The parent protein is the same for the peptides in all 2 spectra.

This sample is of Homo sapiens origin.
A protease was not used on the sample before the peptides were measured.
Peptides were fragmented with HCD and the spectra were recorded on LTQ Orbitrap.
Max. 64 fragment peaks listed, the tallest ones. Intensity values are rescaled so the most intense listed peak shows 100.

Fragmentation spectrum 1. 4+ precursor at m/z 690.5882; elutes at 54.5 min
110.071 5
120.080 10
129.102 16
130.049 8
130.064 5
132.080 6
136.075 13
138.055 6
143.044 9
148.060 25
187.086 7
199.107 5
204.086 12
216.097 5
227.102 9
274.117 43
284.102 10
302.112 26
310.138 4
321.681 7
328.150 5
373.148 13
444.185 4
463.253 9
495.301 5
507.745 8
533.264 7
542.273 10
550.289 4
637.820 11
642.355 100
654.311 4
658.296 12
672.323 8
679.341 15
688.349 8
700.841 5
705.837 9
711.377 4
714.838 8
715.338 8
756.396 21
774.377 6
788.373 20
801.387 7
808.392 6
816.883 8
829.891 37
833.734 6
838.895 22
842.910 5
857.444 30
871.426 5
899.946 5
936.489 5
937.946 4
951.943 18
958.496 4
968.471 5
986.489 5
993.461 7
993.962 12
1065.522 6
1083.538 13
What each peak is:
110.071	Imm-H
120.080	Imm-F
130.049	y1-H2O
148.060	y1
199.107	int(TP)
216.097	int(TN)
227.102	int(EP)
274.117	a2
284.102	b2-H2O
302.112	b2
310.138	int(TPE-H2O)
321.681	y6++
328.150	int(TPE)
373.148	b3
444.185	b4
495.301	int(PRAGL)
533.264	y10-H2O++
542.273	y10++
642.355	y6
658.296	b11++
705.837	b12-H2O++
714.838	b12++
715.338	b12++ isotope
756.396	y7
788.373	b13++
829.891	b14-H2O++
833.734	b22+++
838.895	b14++
857.444	y8
871.426	b23+++
951.943	b16++
968.471	y9-H2O
986.489	y9
993.461	b17-H2O++
993.962	b17-NH3++
1065.522	y10-H2O
1083.538	y10
Leading candidate: DWAAQEPHRHSIFTPETNPRAGLE - secure

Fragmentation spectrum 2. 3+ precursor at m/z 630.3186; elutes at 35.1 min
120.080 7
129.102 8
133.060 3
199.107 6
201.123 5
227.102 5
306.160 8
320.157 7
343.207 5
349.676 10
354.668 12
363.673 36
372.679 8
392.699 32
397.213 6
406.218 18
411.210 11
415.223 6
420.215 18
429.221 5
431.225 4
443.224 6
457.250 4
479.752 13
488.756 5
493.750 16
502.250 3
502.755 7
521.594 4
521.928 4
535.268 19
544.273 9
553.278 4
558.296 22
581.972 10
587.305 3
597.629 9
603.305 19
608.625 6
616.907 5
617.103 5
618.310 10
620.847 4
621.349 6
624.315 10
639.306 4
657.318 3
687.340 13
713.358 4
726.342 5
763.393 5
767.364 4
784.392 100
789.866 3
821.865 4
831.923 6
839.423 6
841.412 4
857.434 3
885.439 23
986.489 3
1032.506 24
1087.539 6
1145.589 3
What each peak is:
120.080	Imm-F
199.107	a2
201.123	int(SI)
227.102	b2
320.157	b5-H2O++
343.207	y3
363.673	b6-H2O++
372.679	b6++
392.699	y7++
420.215	b7-H2O++
429.221	b7++
431.225	int(HRH)
443.224	y8++
457.250	y4
493.750	b8-H2O++
502.250	b4-H2O
502.755	b8++
544.273	b9-H2O++
553.278	b9++
558.296	y5
587.305	y15+++
624.315	precursor-H2O+++
639.306	b5-H2O
657.318	b5
687.340	y6
726.342	b6-H2O
763.393	y13++
767.364	y7-NH3
784.392	y7
831.923	y14++
839.423	b7-H2O
857.434	b7
885.439	y8
986.489	b8-H2O
1032.506	y9
1087.539	b9-H2O
1145.589	y10
Leading candidate: EPHRHSIFTPETNPRA - secure

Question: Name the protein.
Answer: Plasminogen (PLG, P00747).

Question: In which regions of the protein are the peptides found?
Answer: DWAAQEPHRHSIFTPETNPRAGLE (504-527), EPHRHSIFTPETNPRA (509-524).

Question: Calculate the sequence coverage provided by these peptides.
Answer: Sequence coverage is 3% (24 of 810 residues).